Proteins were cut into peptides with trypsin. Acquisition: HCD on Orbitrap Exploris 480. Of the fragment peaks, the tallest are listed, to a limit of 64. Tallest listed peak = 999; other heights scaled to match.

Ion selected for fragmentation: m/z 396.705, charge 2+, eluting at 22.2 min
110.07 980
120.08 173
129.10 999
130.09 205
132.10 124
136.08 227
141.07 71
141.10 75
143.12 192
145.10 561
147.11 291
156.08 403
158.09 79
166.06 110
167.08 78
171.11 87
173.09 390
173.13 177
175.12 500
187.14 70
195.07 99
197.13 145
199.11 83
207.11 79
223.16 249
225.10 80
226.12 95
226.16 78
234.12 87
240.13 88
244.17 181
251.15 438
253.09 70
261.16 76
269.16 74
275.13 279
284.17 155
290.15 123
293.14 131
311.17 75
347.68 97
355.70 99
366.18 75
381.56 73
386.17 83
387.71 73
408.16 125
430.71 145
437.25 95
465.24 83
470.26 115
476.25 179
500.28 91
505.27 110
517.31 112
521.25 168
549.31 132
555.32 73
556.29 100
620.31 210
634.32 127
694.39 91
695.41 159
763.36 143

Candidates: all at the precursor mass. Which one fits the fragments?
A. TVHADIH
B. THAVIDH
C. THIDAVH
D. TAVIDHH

Choice D (TAVIDHH). A count of matched b and y ions gives 2 for A, 1 for B, 1 for C and 6 for D.

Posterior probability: 0.98
Matched peaks:
156.08  y1 +H
293.14  y2 +H
408.16  y3 +D
521.25  y4 +I
620.31  y5 +V
173.09  b2 +TA
275.13  y2-H2O
145.10  a2
244.17  a3
366.18  internal-IDH
110.07  imm. H